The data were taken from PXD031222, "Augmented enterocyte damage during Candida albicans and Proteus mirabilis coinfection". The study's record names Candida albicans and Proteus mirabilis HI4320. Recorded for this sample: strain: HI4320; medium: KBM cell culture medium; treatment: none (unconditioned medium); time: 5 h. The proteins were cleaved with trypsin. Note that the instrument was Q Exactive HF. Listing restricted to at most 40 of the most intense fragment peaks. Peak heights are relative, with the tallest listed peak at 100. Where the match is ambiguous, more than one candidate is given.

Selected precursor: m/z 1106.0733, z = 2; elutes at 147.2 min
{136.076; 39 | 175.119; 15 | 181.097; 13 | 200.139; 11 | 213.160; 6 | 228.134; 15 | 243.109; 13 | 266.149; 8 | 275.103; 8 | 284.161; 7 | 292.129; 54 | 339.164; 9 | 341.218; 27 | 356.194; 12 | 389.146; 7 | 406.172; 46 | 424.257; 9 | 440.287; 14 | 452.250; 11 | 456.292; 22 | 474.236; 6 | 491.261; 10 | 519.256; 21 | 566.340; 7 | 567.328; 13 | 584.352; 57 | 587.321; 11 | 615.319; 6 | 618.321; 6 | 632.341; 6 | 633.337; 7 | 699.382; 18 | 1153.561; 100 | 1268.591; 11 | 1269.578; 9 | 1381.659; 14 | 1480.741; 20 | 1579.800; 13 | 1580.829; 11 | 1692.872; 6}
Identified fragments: 175.119 = y1, 456.292 = y4, 584.352 = y5, 699.382 = y6, 1153.561 = y10, 1268.591 = y11, 1381.659 = y12, 1480.741 = y13, 1579.800 = y14, 292.129 = b2, 406.172 = b3, 519.256 = b4, 632.341 = b5, 567.328 = y5-NH3, 275.103 = b2-NH3, 389.146 = b3-NH3, 615.319 = b5-NH3, 491.261 = a4, 200.139 = internal-NL-CO, 213.160 = internal-LV, 228.134 = internal-NL, 243.109 = internal-QN, 341.218 = internal-NLL, 356.194 = internal-QNL, 440.287 = internal-NLLV, 136.076 = imm. Y
Rank 1: YQNLLVVIDPNQDDQPALR, 99%
Chemical formula: C97H155N27O32; Monoisotopic mass: 2210.1331 Da; Precursor mass error: -0.5 ppm; Protein match: Universal stress protein E (uspE, B4ETT2); Taxon: Proteus mirabilis; Residues whose order the peaks leave open: Y1-Q2, P10-D13, P16-L18